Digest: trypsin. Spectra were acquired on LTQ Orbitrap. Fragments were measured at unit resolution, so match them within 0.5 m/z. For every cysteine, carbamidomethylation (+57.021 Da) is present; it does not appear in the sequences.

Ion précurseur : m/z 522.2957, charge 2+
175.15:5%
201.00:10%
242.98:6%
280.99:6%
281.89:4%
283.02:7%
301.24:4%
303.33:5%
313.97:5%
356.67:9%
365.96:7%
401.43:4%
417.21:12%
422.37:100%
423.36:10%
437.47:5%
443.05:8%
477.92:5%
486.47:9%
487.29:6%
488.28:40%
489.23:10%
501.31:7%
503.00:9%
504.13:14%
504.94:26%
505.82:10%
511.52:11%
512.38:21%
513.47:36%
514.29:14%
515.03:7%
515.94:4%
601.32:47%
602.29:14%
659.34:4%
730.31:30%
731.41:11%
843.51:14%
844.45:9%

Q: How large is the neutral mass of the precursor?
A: 1042.577 Da, found by subtracting 1.00728 from the m/z and multiplying the difference by 2.

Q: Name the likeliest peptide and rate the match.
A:
1. AELELANKR (prob. 99%)

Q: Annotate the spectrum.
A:
| m/z | ion |
|---|---|
| 175.15 | y1 |
| 303.33 | y2 |
| 417.21 | y3 |
| 488.28 | y4 |
| 601.32 | y5 |
| 301.24 | y5++ |
| 730.31 | y6 |
| 843.51 | y7 |
| 422.37 | y7++ |
| 201.00 | b2 |
| 443.05 | b4 |
| 356.67 | y6-H2O++ |
| 513.47 | prec-H2O++ |
| 489.23 | y4 isotope |
| 602.29 | y5 isotope |
| 731.41 | y6 isotope |
| 844.45 | y7 isotope |

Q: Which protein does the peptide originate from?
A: ATP synthase subunit b (atpF, B2UGV3, Ralstonia pickettii), residues 52 to 60.

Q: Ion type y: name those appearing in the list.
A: y1, y2, y3, y4, y5, y6 and y7.

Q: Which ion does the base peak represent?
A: The ion observed at m/z 422.37 is y7++. It represents the last 7 residues (LELANKR), charge 2+.